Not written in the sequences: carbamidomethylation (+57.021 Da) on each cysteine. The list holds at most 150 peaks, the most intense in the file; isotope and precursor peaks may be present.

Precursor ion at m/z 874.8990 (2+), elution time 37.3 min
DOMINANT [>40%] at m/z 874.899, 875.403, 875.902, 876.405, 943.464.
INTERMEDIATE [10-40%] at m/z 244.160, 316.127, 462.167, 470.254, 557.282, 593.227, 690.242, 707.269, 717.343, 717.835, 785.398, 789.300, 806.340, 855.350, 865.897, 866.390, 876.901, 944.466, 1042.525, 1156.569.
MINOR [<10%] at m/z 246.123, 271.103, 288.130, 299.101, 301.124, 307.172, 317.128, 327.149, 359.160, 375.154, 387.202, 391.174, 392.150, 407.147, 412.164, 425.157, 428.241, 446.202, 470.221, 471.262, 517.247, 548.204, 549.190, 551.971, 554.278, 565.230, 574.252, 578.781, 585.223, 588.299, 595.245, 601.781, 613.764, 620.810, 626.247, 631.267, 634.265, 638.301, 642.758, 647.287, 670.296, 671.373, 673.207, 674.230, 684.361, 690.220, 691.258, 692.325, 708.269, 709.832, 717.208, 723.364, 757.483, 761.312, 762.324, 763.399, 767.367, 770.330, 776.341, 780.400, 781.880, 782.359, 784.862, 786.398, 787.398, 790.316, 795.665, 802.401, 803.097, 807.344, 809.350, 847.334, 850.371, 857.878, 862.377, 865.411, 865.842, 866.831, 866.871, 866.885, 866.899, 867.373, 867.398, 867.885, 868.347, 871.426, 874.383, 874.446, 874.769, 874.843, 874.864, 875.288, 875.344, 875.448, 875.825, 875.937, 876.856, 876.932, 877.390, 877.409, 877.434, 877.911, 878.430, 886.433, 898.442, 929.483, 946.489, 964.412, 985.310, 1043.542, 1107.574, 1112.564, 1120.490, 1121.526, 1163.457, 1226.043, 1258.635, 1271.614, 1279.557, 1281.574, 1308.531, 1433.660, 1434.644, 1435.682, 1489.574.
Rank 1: WEYNNVGTDLSPEPK
Confidence in the match: 0.99
PTMs: none
Formula: C78H113N19O27
Matched intensity: 54%
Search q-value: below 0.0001
Precursor neutral mass: 1747.783 Da
Order not fixed by the main ion series: W1-E2, Y3-N4, D9-L10, P12-E13, P14-K15
Fragment matches:
- precursor^2 M+1, 875.403
- precursor^2, 874.899
- y9, 943.464
- precursor^2 M+2, 875.902
- precursor^2 M+3, 876.405
- b6-17, 789.300
- y9 M+1, 944.466
- y4, 470.254
- b6, 806.340
- b2, 316.127
- b5, 707.269
- y10, 1042.525
- precursor-17^2, 866.390
- y2, 244.160
- b4, 593.227
- precursor-18^2, 865.897
- y5, 557.282
- y7, 785.398
- y11, 1156.569
- b5-17, 690.242
- y13^2, 717.343
- precursor-17^2 M+1, 866.885
- y13, 1433.660
- b6 M+1, 807.344
- y7 M+1, 786.398
- int(YNN), 392.150
- b11, 1279.557
- a2, 288.130
- b8, 964.412
- b5 M+1, 708.269
- b2 M+1, 317.128
- y8, 886.433
- y7 M+2, 787.398
- y11^2, 578.781

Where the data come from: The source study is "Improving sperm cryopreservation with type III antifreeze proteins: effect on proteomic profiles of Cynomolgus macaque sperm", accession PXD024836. Conditions of this sample: organism: Macaca fascicularis; material: sperm. Peptides were generated by digestion with trypsin. Spectrometer: timsTOF Pro.